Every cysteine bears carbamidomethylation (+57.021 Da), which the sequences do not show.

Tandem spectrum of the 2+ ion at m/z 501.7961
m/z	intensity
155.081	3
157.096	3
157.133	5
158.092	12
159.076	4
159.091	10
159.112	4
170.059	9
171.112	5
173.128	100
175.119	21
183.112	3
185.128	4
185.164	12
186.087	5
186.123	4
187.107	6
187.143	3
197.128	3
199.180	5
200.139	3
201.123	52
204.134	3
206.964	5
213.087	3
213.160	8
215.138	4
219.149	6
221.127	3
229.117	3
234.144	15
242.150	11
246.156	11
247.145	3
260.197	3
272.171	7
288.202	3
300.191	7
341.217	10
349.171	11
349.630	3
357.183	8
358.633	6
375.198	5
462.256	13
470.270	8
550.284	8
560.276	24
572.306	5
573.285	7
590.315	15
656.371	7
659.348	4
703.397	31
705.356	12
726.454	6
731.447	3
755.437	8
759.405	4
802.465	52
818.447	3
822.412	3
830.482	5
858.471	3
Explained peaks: y2 234.14 | y3 349.17 | y4 462.26 | y5 590.32 | y6 703.40 | y7 802.47 | b2 201.12 | b3 300.19 | y5-H2O 572.31 | y5-NH3 573.29 | b2-H2O 183.11 | a2 173.13 | int. IV-CO 185.16 | int. IV 213.16 | int. ID 229.12 | int. LQ 242.15 | int. VLQ 341.22
Ranking:
  SIVLQIDSK (confidence 99%)
PTMs: none
Calculated mass: 1001.5757 Da
Precursor error: +1.9 ppm
Bonds covered: 6 of 8
Neutral mass: 1001.578 Da
Order not fixed by the main ion series: S1-I2, S8-K9

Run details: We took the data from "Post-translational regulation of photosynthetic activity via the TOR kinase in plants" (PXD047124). Sample: Nicotiana benthamiana. Experimental condition: material: leaf; treatment: biotin labelling; time: 30 min; extract: streptavidin enrichment of biotinylated proteins. The digestion used trypsin. Recorded with HCD fragmentation (instrument: Q Exactive).